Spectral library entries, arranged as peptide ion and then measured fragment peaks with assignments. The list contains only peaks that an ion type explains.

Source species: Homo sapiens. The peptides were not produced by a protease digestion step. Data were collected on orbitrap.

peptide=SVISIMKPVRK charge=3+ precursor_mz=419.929
129.102 66 y1-H2O
147.113 3 y1
159.113 100 a2
173.129 29 IS-CO internal
187.108 12 b2
201.123 16 IS internal
260.143 8 MK internal
379.739 5 y6 2+
482.308 6 y4-NH3
499.335 62 y4
627.430 29 y5
758.471 59 y6
871.555 20 y7
958.587 50 y8
1071.669 11 y9
Posterior probability: 99%

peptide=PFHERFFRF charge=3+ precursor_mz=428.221
110.071 21 imm. H
120.081 23 imm. F
217.134 13 a2
257.140 4 FH-CO internal
285.135 12 FH internal
305.161 3 y2-NH3
451.238 2 y6 2+
469.256 4 y3
616.323 6 y4
772.425 5 y5
884.442 19 y6-NH3
1021.503 31 y7-NH3
1038.526 100 y7
1168.567 6 y8-NH3
1185.594 45 y8
Posterior probability: 99%

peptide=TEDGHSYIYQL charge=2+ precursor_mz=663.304
110.071 17 imm. H
132.102 12 y1
136.076 100 imm. Y
203.103 8 a2
231.098 4 b2
242.150 27 y2-H2O
243.134 19 y2-NH3
260.161 4 y2
292.129 9 YQ internal
310.115 3 DGH internal
397.146 4 DGHS internal
406.197 4 y3-NH3
512.210 17 a5
540.205 13 b5
599.243 5 a6
609.226 17 b6-H2O
627.237 27 b6
762.305 21 a7
772.289 34 b7-H2O
790.300 41 b7
875.389 18 a8
885.375 10 b8-H2O
903.385 32 b8
1066.449 4 b9
Posterior probability: 99%

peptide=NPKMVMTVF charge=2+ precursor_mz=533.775
120.081 100 imm. F
166.086 59 y1
265.155 4 y2
323.171 4 b3-NH3
471.238 4 b4
570.307 10 b5
688.352 5 PKMVMT internal
701.347 7 b6
Posterior probability: 99%

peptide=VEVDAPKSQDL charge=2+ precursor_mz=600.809
132.102 9 y1
169.097 6 AP internal
201.123 100 a2
211.108 5 b2-H2O
216.098 8 SQ internal
226.155 65 PK internal
229.118 92 b2
247.129 6 y2
286.140 6 VDA internal
297.193 6 APK internal
313.187 3 PKS internal
331.125 6 SQD internal
415.184 4 EVDA internal
441.246 7 PKSQ internal
462.220 5 y4
556.273 24 PKSQD internal
590.315 10 y5
669.357 7 y6-H2O
670.338 7 y6-NH3
687.367 75 y6
758.404 26 y7
873.429 20 y8
972.500 10 y9
Posterior probability: 99%